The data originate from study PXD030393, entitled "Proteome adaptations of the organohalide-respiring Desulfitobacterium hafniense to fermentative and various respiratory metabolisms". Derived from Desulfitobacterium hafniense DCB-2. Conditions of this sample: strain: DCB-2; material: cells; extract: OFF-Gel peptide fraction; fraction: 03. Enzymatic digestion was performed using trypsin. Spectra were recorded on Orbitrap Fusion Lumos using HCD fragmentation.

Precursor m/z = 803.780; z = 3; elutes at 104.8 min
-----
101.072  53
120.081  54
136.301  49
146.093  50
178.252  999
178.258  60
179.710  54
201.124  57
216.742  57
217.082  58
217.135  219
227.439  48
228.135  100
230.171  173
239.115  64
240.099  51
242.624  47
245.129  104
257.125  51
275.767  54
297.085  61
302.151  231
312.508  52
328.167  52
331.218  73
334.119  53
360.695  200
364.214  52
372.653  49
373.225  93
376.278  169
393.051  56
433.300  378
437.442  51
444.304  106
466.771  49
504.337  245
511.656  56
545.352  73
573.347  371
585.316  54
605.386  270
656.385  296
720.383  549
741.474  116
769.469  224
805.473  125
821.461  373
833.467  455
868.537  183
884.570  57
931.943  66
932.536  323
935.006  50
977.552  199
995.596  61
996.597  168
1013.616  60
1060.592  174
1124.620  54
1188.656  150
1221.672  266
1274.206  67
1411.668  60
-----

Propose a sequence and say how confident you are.
(tmt)-TLEM(ox)IVQQPFGVTDTAGK(tmt) [firm]

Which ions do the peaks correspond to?
immonium Q (101.07), immonium F (120.08), int VT (201.12), int TD (217.08), int PF-CO (217.14), int VQ (228.14), tag ion (230.17), int PF (245.13), int QQ (257.13), int PFG (302.15), b1 (331.22), y1 (376.28), y2 (433.30), b2 (444.30), y3 (504.34), a3 (545.35), b3 (573.35), y4 (605.39), b4-CH4SO (656.39), b4 (720.38), b5-CH4SO (769.47), a5 (805.47), y6 (821.46), b5 (833.47), b6-CH4SO (868.54), b6 (932.54), y8 (977.55), b7-CH4SO (996.60), b7 (1060.59), y9 (1124.62), b8 (1188.66), y10 (1221.67)

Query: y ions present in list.
y1, y2, y3, y4, y6, y8, y9 and y10.

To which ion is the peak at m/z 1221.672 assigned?
At m/z 1221.672: y10, corresponding to the last 10 residues (PFGVTDTAGK), charge 1+.

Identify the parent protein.
Small ribosomal subunit protein uS9 (rpsI, B8FW05), residues 44 to 61.

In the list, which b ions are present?
b1, b2, b3, b4, b5, b6, b7 and b8.